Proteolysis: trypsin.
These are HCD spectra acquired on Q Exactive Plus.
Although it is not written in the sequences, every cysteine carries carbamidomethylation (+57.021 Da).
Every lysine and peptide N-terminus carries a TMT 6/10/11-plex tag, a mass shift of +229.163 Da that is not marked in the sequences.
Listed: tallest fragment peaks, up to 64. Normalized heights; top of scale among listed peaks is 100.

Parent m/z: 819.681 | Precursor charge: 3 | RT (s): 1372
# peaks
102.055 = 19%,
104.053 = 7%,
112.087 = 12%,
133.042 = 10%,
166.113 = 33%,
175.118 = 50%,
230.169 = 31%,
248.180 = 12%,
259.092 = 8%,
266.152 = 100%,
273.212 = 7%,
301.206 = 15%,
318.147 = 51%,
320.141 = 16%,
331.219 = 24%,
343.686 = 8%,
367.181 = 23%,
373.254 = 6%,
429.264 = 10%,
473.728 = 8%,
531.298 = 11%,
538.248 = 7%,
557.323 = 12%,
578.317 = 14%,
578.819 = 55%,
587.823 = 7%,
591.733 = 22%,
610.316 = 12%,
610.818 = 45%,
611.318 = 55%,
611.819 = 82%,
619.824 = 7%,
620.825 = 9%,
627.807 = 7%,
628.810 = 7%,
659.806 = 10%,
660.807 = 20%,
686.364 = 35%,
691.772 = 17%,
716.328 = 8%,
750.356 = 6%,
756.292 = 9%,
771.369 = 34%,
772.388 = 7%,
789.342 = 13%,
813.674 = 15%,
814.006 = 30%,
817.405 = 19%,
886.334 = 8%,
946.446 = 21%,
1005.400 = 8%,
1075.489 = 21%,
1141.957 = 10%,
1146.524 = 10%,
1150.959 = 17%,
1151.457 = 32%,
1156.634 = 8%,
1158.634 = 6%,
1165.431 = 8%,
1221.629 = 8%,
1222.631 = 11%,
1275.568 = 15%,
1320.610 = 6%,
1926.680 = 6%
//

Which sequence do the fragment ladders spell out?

Charge 3+ and m/z 819.681 put the neutral mass of the precursor at 2456.021 Da.

y series (read from the C-terminus; start 19.018, water plus a proton):
y1 175.118: +156.100 = R
y2 331.219: +156.101 = R
y4 531.298: +200.079 = perhaps A + E (order unknown)
End of the y ladder to MH+: 1925.73 = residues not identified by this step

Here is the b series, read from the N-terminus and starting from a proton (1.007):
b1 301.206: +300.199 = A with the terminal +229.16
b2 429.264: +128.058 = Q
b3 557.323: +128.059 = Q
b4 686.364: +129.041 = E
b5 817.405: +131.041 = M
b6 946.446: +129.041 = E
b7 1075.489: +129.043 = E
b8 1146.524: +71.035 = A
b9 1275.568: +129.044 = E

b 1275.568 plus y 531.298 differs from the neutral mass plus two protons by 651.17 = residues not identified by this step

The steps fix AQQEMEEAE{651.17}{200.079}RR, where a mass stands for residues that they leave open.

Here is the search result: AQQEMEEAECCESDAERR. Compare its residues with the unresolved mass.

651.17 = C(cam)C(cam)ESD (calculated 651.163)
200.079 = AE (calculated 200.080)
Calculated mass 2456.021 Da; observed 2456.021 Da.

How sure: 99%
Annotation: {"y_1": 175.118, "y_2": 331.219, "y_2++": 166.113, "y_4": 531.298, "y_4++": 266.152, "y_6++": 367.181, "y_9++": 591.733, "y_11++": 691.772, "y_12++": 756.292, "y_14++": 886.334, "b_1": 301.206, "b_2": 429.264, "b_3": 557.323, "b_4": 686.364, "b_5": 817.405, "b_6": 946.446, "b_7": 1075.489, "b_8": 1146.524, "b_9": 1275.568, "b_17++": 1141.957, "y_6-NH3": 716.328, "y_8-NH3": 1005.400, "y_9-NH3": 1165.431, "a_1": 273.212, "precursor-H2O+++": 813.674, "precursor-NH3+++": 814.006, "internal-EE": 259.092, "immonium E": 102.055, "immonium M": 104.053, "immonium R-NH3": 112.087, "immonium C(cam)": 133.042, "whole tag": 230.169}